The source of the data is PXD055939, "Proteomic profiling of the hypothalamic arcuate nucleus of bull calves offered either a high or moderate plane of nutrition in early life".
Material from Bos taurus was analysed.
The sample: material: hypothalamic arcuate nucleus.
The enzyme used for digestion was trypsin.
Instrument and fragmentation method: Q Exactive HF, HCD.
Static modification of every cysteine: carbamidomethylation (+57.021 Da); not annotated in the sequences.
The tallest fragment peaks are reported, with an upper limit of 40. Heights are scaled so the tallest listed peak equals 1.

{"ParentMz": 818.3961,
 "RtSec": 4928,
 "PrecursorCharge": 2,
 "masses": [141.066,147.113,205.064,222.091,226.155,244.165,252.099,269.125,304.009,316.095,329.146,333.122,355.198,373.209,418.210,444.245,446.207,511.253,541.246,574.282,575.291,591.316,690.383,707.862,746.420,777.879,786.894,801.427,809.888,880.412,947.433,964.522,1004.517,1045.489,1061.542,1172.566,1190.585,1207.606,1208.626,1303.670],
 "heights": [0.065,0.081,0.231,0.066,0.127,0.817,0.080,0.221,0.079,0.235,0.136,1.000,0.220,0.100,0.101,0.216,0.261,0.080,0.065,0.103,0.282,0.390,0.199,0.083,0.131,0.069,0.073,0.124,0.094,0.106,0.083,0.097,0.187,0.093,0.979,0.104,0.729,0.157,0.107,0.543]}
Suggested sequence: M[Oxidation]GQLEGWQVFAEPK
Probability correct: 99%
Also possible: none close
Modified residues: oxidation on M1; Molecular formula: C74H110N18O22S; Calculated monoisotopic mass: 1634.7763 Da; Matched intensity: 78%; Protein: NADH dehydrogenase [ubiquinone] 1 alpha subcomplex subunit 11 (NDUFA11, Q8HXG6); Position in protein: 127-140; Organism: Bos taurus; Measured neutral mass: 1634.778 Da; Stretches of unproven order: M1-G2, W7-Q8
Matched peaks: 141.066 [b2-CH4SO] | 147.113 [y1] | 205.064 [b2] | 226.155 [y2-H2O] | 244.165 [y2] | 269.125 [b3-CH4SO] | 316.095 [b3-NH3] | 333.122 [b3] | 355.198 [y3-H2O] | 373.209 [y3] | 418.210 [a4] | 444.245 [y4] | 446.207 [b4] | 511.253 [b5-CH4SO] | 591.316 [y5] | 690.383 [y6] | 809.888 [p-NH3(2+)] | 1004.517 [y8] | 1061.542 [y9] | 1172.566 [y10-H2O] | 1190.585 [y10] | 1303.670 [y11]